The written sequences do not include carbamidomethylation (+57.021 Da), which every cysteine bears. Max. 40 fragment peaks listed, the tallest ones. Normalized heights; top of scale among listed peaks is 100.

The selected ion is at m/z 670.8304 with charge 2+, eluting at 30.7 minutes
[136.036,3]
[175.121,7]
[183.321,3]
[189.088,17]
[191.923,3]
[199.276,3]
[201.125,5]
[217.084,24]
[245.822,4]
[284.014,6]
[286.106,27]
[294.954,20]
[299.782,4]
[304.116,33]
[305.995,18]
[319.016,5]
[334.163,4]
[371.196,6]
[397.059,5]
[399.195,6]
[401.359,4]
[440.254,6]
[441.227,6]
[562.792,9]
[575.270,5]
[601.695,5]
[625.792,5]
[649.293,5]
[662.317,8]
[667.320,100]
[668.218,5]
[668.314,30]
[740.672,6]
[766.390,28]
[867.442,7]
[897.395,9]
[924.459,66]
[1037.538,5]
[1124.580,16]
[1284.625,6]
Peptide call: SESLGTVPEHER, 0.99
Modified residues: none; Chemical formula: C55H89N17O22; Intensity explained: 69%; Source protein: Exocyst complex component 6 (EXOC6, Q8TAG9); Position in protein: 5-16
Peak labels:
* 175.121 = y(1)
* 189.088 = a(2)
* 201.125 = SL internal
* 217.084 = b(2)
* 286.106 = b(3)-H2O
* 304.116 = b(3)
* 399.195 = b(4)-H2O
* 441.227 = y(3)
* 562.792 = y(10)++
* 575.270 = b(6)
* 662.317 = parent-NH3++
* 667.320 = y(5)
* 766.390 = y(6)
* 867.442 = y(7)
* 924.459 = y(8)
* 1037.538 = y(9)
* 1124.580 = y(10)

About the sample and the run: Species of origin: Homo sapiens. The method of fragmentation was HCD.